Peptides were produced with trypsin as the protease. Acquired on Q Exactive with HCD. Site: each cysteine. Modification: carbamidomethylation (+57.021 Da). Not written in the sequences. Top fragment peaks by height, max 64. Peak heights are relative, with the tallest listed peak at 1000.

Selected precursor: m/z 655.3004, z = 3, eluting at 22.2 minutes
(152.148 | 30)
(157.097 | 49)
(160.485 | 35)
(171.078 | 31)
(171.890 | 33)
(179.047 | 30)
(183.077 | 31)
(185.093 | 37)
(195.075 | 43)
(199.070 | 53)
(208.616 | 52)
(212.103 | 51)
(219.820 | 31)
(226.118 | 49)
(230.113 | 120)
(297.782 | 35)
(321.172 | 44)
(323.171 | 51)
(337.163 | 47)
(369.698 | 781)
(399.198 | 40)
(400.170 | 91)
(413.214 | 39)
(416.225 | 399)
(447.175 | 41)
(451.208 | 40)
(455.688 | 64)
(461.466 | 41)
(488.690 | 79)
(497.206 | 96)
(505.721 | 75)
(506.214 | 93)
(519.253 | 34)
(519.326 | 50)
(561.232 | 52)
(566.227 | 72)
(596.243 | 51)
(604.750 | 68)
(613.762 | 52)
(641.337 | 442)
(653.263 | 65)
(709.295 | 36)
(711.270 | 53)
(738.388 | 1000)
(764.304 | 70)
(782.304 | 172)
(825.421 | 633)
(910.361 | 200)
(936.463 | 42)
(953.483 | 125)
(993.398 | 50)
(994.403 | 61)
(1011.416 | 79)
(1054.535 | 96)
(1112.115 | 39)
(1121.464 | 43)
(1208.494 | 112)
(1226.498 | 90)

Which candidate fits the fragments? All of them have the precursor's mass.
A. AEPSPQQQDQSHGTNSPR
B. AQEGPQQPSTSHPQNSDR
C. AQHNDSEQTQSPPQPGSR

AQHNDSEQTQSPPQPGSR, listed as C. b and y ions with a match: 0 for A, 0 for B and 21 for C.

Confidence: confident
Fragment annotation: 157.097: int. SP-CO, 183.077: b2-NH3, 185.093: int. SP, 208.616: y4^2, 212.103: int. QT-H2O, 226.118: int. PQ, 230.113: int. QT, 321.172: y6^2, 323.171: int. PPQ, 337.163: b3, 369.698: y7^2, 399.198: y4-NH3, 413.214: y8^2, 416.225: y4, 447.175: b8-NH3^2, 451.208: b4, 455.688: b8^2, 497.206: b9-H2O^2, 506.214: b9^2, 519.253: y10-NH3^2, 561.232: b10-H2O^2, 566.227: b5, 604.750: b11-H2O^2, 613.762: b11^2, 641.337: y6, 653.263: b6, 738.388: y7, 764.304: b7-H2O, 782.304: b7, 825.421: y8, 910.361: b8, 936.463: y9-NH3, 953.483: y9, 993.398: b9-H2O, 994.403: b9-NH3, 1011.416: b9, 1054.535: y10, 1121.464: b10-H2O, 1208.494: b11-H2O, 1226.498: b11